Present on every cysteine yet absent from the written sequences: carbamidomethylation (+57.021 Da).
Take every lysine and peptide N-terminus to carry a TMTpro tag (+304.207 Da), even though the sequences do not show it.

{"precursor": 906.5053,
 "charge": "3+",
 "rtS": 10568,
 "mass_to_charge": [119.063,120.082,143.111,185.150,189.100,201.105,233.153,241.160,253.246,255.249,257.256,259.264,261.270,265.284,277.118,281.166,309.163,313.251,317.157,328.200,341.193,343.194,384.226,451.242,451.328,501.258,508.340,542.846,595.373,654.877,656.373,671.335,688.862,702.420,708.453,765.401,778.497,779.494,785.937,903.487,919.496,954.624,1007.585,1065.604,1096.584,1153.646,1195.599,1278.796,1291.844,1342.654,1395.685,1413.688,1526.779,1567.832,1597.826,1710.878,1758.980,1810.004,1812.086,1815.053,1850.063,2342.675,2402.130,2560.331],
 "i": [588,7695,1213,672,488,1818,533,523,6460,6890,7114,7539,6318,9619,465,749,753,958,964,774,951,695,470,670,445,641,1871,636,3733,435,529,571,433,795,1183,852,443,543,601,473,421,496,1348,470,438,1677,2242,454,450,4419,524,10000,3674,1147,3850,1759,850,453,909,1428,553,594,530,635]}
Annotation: 120.082 is imm. F, 451.328 is y1, 508.340 is y2, 595.373 is y3, 656.373 is b4-H2O, 708.453 is y4, 779.494 is y5, 919.496 is b7, 1195.599 is b9, 1342.654 is b10, 1395.685 is b11-H2O, 1413.688 is b11, 1526.779 is b12, 1597.826 is b13, 1710.878 is b14, 1810.004 is b15
Best candidate: SQGPGTSFEFALAIVEALSGK
Confidence in the match: 99%
Backbone bonds with an ion: 13 of 20
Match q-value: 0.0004
From protein: protein deglycase (Park7, G3IEU2)
Protein positions: 155-175
Protein's organism: Cricetulus griseus
Cleavage: one end was not made by the enzyme
Stretches of unproven order: S1-S7, F8-E9

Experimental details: The analysed material came from Cricetulus griseus. The digestion used trypsin. Analysis was carried out on timsTOF Pro.